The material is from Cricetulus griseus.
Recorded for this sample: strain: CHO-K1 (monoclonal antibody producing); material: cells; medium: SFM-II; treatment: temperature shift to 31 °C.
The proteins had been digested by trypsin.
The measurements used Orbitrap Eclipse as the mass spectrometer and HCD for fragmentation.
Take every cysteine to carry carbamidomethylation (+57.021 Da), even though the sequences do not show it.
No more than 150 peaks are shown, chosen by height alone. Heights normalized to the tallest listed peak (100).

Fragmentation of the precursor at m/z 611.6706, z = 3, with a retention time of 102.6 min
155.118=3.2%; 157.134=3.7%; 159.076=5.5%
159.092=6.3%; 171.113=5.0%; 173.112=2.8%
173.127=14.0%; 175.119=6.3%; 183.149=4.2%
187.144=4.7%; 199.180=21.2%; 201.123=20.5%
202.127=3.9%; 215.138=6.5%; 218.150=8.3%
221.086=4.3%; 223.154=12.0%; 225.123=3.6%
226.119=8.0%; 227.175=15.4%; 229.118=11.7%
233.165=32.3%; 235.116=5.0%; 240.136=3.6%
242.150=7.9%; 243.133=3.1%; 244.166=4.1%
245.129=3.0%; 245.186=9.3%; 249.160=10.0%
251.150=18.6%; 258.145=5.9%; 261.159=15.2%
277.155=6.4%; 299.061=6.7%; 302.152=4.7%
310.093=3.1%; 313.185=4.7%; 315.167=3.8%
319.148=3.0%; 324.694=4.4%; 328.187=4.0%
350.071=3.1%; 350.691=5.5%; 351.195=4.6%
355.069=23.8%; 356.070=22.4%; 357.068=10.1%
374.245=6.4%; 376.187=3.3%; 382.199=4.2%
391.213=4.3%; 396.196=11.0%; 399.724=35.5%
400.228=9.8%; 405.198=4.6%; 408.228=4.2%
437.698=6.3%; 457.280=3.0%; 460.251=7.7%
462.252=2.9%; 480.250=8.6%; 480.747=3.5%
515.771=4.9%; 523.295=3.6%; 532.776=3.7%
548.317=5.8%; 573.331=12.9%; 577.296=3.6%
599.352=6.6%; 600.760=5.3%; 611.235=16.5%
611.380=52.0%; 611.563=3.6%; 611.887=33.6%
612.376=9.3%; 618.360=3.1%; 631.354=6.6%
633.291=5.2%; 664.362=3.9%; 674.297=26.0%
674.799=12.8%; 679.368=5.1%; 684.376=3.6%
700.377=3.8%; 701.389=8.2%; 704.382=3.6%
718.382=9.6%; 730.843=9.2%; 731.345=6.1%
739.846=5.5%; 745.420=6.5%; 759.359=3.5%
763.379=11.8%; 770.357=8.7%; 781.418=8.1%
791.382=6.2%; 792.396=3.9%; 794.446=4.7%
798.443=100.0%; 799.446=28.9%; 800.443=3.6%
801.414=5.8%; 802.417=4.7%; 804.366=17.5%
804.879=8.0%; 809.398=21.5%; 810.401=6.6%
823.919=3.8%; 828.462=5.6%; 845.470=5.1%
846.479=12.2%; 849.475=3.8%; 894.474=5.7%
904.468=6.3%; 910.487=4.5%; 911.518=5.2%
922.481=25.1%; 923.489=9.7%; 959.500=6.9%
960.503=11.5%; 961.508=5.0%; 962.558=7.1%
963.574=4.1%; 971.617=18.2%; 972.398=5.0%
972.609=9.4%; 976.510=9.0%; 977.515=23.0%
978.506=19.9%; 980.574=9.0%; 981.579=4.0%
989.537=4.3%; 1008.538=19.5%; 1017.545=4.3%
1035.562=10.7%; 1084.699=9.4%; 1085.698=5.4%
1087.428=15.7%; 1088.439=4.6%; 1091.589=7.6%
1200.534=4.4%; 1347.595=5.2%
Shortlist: {"HPSILTCLLPQLTSPR": "secure, 99%"}
Molecular formula: C81H137N23O23S | Precursor error: -4.3 ppm | Intensity explained: 27% | Bonds covered: 10 of 15 | Neutral mass: 1831.990 Da | Order taken from the database: H1-P2, S3-L5, T6-C7, T13-S14
What each peak is:
- y1, 175.119
- b2, 235.116
- y7-NH3 2+, 391.213
- b7-H2O 2+, 396.196
- y7 2+, 399.724
- y7 2+ iso1, 400.228
- b7 2+, 405.198
- y4, 460.251
- b5, 548.317
- y5, 573.331
- b6-H2O, 631.354
- y6-NH3, 684.376
- y6, 701.389
- b14 2+, 781.418
- b7-H2O, 791.382
- y7, 798.443
- y7 iso1, 799.446
- y7 iso2, 800.443
- b7, 809.398
- b7 iso1, 810.401
- b8-H2O, 904.468
- y8, 911.518
- b8, 922.481
- b8 iso1, 923.489
- b9-H2O, 1017.545
- b9, 1035.562